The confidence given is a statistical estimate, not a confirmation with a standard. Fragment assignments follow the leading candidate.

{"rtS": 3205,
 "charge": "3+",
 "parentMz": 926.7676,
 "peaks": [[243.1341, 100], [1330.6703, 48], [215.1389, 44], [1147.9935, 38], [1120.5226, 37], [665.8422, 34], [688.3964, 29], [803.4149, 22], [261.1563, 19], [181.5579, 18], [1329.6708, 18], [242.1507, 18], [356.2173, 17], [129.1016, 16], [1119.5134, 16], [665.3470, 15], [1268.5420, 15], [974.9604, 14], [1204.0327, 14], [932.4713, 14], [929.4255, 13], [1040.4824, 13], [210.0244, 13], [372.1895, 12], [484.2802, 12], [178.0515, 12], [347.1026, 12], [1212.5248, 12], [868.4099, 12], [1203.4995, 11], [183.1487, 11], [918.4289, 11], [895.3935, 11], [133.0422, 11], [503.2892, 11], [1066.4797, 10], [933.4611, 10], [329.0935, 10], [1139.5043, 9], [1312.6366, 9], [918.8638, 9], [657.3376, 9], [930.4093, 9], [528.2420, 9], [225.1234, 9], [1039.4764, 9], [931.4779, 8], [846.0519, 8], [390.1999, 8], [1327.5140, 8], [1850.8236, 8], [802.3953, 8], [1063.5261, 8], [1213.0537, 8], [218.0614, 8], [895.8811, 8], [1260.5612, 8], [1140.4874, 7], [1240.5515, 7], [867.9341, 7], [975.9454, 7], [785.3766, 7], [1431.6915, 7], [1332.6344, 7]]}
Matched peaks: {"b2": 243.13, "y12": 1330.67, "a2": 215.14, "y21(2+)": 1147.99, "y10": 1120.52, "y12(2+)": 665.84, "y6": 688.40, "y7": 803.41, "y2": 261.16, "int. LQ": 242.15, "b3": 356.22, "y1-H2O": 129.10, "y20(2+)": 1119.51, "y18(2+)": 974.96, "y8": 932.47, "b8": 929.43, "y3-H2O": 372.19, "b4": 484.28, "int. GC[+57.0215]E": 347.10, "y16(2+)": 868.41, "y22-NH3(2+)": 1203.50, "imm C(cam)": 133.04, "y4": 503.29, "int. GC[+57.0215]E-H2O": 329.09, "y21-NH3(2+)": 1139.50, "y12-H2O": 1312.64, "b2-H2O": 225.12, "y19(2+)": 1039.48, "y23(3+)": 846.05, "y3": 390.20, "y9": 1063.53, "int. GC[+57.0215]": 218.06, "y13": 1431.69}
Match: LELQGC[+57.0215]EVNGC[+57.0215]STPLGMEN[+0.9840]GKIENK (almost certain)
PTMs: carbamidomethylation on C6, carbamidomethylation on C11 and deamidation on N19
Calculated monoisotopic mass: 2777.2670 Da
Error: +5.0 ppm
Intensity explained: 67%
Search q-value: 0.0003
From protein: Coagulation factor V (F5, P12259)
Organism: Homo sapiens
Measured neutral mass: 2777.281 Da
Residues the ladder does not order: L1-E2, G10-S12, P14-L15, G20-K21, N24-K25

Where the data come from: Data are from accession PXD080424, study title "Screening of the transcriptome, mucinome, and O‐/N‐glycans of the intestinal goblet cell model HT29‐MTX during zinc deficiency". The biological material was derived from Homo sapiens. Protein digestion was performed with trypsin. Fragment spectra were generated by HCD and measured on Orbitrap Eclipse.